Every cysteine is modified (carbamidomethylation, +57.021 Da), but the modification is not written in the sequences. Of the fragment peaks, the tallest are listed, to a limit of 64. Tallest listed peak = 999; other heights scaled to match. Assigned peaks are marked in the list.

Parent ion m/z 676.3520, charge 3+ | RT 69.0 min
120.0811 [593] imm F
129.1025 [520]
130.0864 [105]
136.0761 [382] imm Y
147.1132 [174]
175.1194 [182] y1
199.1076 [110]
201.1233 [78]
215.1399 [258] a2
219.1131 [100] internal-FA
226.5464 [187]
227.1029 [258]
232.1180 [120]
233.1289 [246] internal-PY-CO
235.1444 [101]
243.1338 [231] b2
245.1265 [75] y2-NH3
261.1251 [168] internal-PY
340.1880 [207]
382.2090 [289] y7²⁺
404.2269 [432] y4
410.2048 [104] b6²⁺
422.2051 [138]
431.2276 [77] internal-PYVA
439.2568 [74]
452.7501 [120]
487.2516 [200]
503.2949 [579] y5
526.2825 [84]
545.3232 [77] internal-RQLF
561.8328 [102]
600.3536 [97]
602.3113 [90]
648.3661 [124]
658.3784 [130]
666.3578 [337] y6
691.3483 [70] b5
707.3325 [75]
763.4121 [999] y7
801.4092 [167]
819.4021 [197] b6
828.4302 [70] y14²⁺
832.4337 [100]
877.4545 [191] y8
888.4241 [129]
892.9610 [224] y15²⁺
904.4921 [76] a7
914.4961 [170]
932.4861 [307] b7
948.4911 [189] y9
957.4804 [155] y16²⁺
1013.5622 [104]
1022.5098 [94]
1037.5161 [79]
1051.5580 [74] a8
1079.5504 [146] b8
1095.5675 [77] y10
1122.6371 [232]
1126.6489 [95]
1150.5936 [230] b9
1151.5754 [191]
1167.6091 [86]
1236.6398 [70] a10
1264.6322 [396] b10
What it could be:
- IEEYRQLFANPYVAASR [0.99]
Mods: none
Explained intensity: 63%
Bond coverage: 13 of 16
Source protein: Acetyl-CoA carboxylase, carboxyltransferase component (Subunits alpha and beta) (Ferpe_1626, H9UDU2)
Location: 458-474
Protein's organism: Fervidobacterium pennivorans
Observed mass: 2026.034 Da

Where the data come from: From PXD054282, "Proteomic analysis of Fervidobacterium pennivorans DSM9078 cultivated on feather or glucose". Sample source (organism): Fervidobacterium pennivorans DSM 9078. The sample: strain: DSM 9078; genome: CP003260. Enzyme: trypsin. Mass spectrometer: Orbitrap Exploris 480.